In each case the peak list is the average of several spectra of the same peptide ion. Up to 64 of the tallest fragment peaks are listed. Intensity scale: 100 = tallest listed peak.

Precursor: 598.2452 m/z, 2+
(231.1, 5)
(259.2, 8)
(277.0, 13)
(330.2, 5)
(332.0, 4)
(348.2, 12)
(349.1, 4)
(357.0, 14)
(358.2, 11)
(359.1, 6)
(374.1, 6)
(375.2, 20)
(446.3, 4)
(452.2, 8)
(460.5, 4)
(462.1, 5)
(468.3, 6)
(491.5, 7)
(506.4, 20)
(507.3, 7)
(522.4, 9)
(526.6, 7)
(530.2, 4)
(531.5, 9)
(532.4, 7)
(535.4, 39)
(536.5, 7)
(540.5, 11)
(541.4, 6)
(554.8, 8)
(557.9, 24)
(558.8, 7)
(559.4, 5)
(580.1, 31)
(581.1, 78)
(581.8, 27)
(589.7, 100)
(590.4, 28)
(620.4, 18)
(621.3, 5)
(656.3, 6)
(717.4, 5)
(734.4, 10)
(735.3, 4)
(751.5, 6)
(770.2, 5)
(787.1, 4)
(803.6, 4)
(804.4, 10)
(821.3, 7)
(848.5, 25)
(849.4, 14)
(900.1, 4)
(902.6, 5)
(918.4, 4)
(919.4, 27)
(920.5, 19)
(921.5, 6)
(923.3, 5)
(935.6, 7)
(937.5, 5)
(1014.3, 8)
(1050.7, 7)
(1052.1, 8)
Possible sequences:
1. M[Oxidation]EANNNMNNK, 99%
Mods: oxidation on M1
Calculated mass: 1194.4758 Da
Intensity explained: 43%
Fragment ions:
589.7: prec-H2O++
919.4: y_8
848.5: y_7
506.4: y_4
375.2: y_3
920.5: y_8 iso1
620.4: y_5
849.4: y_7 iso1
277.0: b_2
348.2: b_3
804.4: b_7-NH3
734.4: y_6
259.2: b_2-H2O
821.3: b_7
507.3: y_4 iso1
935.6: b_8
462.1: b_4
330.2: b_3-H2O
717.4: y_6-NH3
621.3: y_5 iso1
918.4: b_8-NH3
735.3: y_6 iso1

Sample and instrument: The sample was prepared from Plasmodium falciparum. Fragment ions were generated by CID. Fragments were measured at unit resolution, so match them within 0.5 m/z.